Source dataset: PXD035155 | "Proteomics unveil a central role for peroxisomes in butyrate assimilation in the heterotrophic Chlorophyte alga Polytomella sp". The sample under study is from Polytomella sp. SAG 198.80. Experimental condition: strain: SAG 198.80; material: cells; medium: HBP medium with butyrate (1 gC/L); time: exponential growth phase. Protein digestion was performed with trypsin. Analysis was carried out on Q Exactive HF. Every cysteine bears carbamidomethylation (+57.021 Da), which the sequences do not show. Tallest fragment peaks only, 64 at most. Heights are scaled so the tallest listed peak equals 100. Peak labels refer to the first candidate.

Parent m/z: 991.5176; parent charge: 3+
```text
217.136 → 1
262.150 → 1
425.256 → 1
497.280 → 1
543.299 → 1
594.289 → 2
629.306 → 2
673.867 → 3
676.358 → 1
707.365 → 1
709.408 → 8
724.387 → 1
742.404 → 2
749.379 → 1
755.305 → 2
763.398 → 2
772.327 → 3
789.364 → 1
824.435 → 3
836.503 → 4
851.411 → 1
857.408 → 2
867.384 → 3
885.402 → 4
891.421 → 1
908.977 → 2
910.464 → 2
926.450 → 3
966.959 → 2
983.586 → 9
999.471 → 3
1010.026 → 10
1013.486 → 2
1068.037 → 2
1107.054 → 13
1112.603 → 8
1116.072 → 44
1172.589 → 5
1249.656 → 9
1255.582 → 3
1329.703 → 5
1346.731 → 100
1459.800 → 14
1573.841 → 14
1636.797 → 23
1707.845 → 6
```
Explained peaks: 425.26 is y3 +HLR; 836.50 is y8; 983.59 is y9 +F; 1112.60 is y10 +E; 1249.66 is y11 +H; 1346.73 is y12 +P; 673.87 is y12^2; 1459.80 is y13 +L; 1573.84 is y14 +N; 908.98 is y16^2 +GW; 1010.03 is y18^2 +TT; 1116.07 is y20^2 +PD; 1172.59 is y21^2 +I; 742.40 is b8; 1329.70 is y12-NH3; 1107.05 is y20-H2O^2; 497.28 is b6-H2O; 724.39 is b8-H2O
Proposed peptide: AGATTLNIPDTTGWNLPHEFGGLIAHLR, probability 90%
Modifications: none; Monoisotopic mass: 2971.5304 Da; Mass error: +0.2 ppm; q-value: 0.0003; Source protein: 2-isopropylmalate synthase (PPAR00522_LOCUS18002, A0A7S0VD69); Precursor neutral mass: 2971.531 Da